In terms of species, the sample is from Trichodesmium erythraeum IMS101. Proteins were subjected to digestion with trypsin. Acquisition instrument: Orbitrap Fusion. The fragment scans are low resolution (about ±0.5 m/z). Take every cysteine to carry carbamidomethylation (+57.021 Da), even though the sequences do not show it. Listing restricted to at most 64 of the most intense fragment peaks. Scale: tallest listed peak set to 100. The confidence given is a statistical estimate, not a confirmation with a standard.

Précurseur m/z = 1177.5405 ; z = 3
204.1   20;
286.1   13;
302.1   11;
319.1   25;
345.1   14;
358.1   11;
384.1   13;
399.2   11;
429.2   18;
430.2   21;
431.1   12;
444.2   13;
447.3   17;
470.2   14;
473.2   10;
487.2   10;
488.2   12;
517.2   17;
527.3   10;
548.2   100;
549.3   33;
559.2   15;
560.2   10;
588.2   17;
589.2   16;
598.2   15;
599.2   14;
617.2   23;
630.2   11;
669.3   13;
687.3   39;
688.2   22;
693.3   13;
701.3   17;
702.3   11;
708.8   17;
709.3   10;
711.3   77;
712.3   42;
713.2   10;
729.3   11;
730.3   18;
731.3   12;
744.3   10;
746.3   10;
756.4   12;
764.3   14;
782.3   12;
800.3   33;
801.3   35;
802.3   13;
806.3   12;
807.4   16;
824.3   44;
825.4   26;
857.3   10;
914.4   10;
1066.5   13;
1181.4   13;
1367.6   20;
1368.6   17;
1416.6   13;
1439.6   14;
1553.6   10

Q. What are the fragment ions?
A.
204.1 y2
319.1 y3
447.3 y4
548.2 y5
711.3 y6
824.3 y7
1066.5 y9
1181.4 y10
1367.6 y12
1553.6 y14
286.1 b3
559.2 b6
687.3 b8
800.3 b9
857.3 b10
914.4 b11
1416.6 b16
302.1 y3-NH3
693.3 y6-H2O
806.3 y7-H2O
598.2 b7-H2O
669.3 b8-H2O
444.2 a5
588.2 a7
429.2 y4-H2O or b10++
782.3 b17++ or b9-H2O
549.3 y5 iso1
688.2 b8 iso1
712.3 y6 iso1
825.4 y7 iso1
1368.6 y12 iso1

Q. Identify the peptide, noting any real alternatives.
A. AVDADSGAIGGSASQEFMVLADAGEDEILYTQDGK
Reliability: 99%
Not ruled out: nothing close

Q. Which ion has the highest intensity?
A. It is y5 at m/z 548.2: the last 5 residues (TQDGK), charge 1+.

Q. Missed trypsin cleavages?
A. The peptide contains none.